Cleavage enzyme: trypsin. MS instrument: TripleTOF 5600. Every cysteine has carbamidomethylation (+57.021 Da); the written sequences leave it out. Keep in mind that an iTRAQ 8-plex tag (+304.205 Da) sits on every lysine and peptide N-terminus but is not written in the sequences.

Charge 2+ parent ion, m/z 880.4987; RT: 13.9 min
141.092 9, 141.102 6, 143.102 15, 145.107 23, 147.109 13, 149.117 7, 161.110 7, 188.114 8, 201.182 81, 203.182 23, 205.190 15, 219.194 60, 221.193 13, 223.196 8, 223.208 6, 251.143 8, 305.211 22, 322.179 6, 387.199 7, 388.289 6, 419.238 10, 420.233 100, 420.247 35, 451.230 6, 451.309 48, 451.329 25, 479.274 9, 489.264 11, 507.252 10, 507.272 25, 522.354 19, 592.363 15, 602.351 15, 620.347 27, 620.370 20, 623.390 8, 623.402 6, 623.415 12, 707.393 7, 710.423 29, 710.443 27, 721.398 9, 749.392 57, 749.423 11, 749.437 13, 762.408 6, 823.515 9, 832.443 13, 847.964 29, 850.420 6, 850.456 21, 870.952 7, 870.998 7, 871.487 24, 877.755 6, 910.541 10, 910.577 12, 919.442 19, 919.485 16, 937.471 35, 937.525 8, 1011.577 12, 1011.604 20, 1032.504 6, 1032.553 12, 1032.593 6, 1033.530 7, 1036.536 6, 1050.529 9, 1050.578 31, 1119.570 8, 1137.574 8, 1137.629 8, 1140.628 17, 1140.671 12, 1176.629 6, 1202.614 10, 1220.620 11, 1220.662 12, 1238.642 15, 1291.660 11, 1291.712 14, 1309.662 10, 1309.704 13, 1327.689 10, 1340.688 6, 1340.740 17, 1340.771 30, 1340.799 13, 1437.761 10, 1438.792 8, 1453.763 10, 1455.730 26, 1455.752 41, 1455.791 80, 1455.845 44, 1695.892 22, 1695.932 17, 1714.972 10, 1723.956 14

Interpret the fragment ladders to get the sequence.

The precursor m/z of 880.4987 at charge 2+ translates to a neutral mass of 1758.983 Da.

y-ion series, C-terminus onward, starting at 19.018 (water plus a proton):
y2 522.354: +503.336 = a gap that fits A + K(+304.21) (order open)
y3 623.402: +101.048 = T
y4 710.443: +87.041 = S
y5 823.515: +113.072 = L/I
y6 910.541: +87.026 = S
y7 1011.604: +101.063 = T
y8 1140.628: +129.024 = E
Gap between the last y ion and the whole peptide (MH+): 619.36 = an unresolved gap

b ions, from the N-terminus, starting at a proton (1.007):
b1 420.233: +419.226 = D with the terminal +304.21
b2 507.272: +87.039 = S
b3 620.347: +113.075 = L/I
b4 749.392: +129.045 = E
b5 850.456: +101.064 = T
b6 937.471: +87.015 = S
b8 1137.574: +200.103 = a gap that fits L/I + S, or T + V (order open)
b10 1309.662: +172.088 = a gap that fits A + T (order open)
Spacing between the final b ion and MH+ minus water: 432.32 = K(+304.21)

The complement of y 522.354 lies 71.02 from b 1309.662: A

Answer: the peptide is DSLETSISTAK, with calculated mass 1758.982 Da. The mass differences alone cannot distinguish L from I.

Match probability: 0.99
Matched peaks:
305.211  intact tag
420.233  b1
479.274  a2
489.264  b2-H2O
507.272  b2
522.354  y2
592.363  a3
602.351  b3-H2O
620.347  b3
623.402  y3
710.443  y4
721.398  a4
749.392  b4
823.515  y5
832.443  b5-H2O
850.456  b5
871.487  precursor-H2O 2+
910.541  y6
919.485  b6-H2O
937.471  b6
1011.604  y7
1032.553  b7-H2O
1050.578  b7
1119.570  b8-H2O
1137.574  b8
1140.628  y8
1220.620  b9-H2O
1238.642  b9
1291.660  b10-H2O
1309.662  b10
1340.771  y10